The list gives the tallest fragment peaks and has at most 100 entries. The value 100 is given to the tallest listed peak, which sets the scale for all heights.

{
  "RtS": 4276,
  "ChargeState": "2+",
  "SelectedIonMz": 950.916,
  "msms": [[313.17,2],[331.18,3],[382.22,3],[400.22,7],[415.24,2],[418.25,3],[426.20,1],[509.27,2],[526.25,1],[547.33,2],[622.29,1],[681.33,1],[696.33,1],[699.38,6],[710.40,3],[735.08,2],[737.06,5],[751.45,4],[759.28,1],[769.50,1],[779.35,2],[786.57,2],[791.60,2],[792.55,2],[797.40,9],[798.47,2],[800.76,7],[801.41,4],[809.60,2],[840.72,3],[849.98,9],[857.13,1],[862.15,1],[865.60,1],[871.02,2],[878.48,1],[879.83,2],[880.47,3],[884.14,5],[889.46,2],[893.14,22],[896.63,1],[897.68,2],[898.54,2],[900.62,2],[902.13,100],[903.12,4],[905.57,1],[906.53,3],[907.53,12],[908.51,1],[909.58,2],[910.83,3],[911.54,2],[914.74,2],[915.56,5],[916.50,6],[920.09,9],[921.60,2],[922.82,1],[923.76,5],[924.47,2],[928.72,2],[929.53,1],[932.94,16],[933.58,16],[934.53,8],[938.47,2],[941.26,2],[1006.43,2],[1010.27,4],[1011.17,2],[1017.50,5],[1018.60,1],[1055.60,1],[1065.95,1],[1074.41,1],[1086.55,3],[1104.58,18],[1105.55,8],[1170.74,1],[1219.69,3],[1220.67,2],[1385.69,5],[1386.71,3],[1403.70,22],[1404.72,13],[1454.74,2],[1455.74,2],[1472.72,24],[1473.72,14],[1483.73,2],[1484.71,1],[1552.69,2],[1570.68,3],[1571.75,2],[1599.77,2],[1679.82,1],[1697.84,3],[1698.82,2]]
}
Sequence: TTKS[Phospho]PSDSGYSYETIGK
Posterior probability: 98%
Modifications: phosphorylation on S4; Cleavages seen: 10 of 16; Residues the ladder does not order: P5-S6, G9-S11, T14-I15, G16-K17
Peak annotations:
313.17 → b3-H2O
331.18 → b3
400.22 → b4-H3PO4
418.25 → y4
547.33 → y5
699.38 → b7-H3PO4
710.40 → y6
737.06 → y14-H3PO4(2+)
797.40 → b7 or y7
849.98 → y15(2+)
902.13 → precursor-H3PO4(2+)
924.47 → b9-NH3
1006.43 → b10-H3PO4
1017.50 → y9
1018.60 → y9+i
1104.58 → y10
1105.55 → y10+i
1219.69 → y11
1220.67 → y11+i
1403.70 → y13
1404.72 → y13+i
1472.72 → y14-H3PO4
1473.72 → y14-H3PO4+i
1483.73 → b13
1484.71 → b13+i
1570.68 → y14
1571.75 → y14+i
1599.77 → b15-H3PO4
1697.84 → b15

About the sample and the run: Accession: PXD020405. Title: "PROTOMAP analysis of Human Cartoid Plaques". Sample species: Homo sapiens. 100 µg protein extract separated on 10% SDS-PAGE; each lane cut into 22 bands, in-gel trypsin digestion; label-free LC-MS/MS on LTQ or LTQ Orbitrap Velos. Conditions of this sample: material: carotid atherosclerotic plaque tissue; clinical group: carotid atherosclerosis; method: SDS-PAGE in-gel tryptic digest, label-free LC-MS/MS; fraction: gel band 1. Protein digestion was performed with trypsin. The fragments were produced by CID. MS2 resolution: low (0.5 m/z tolerance).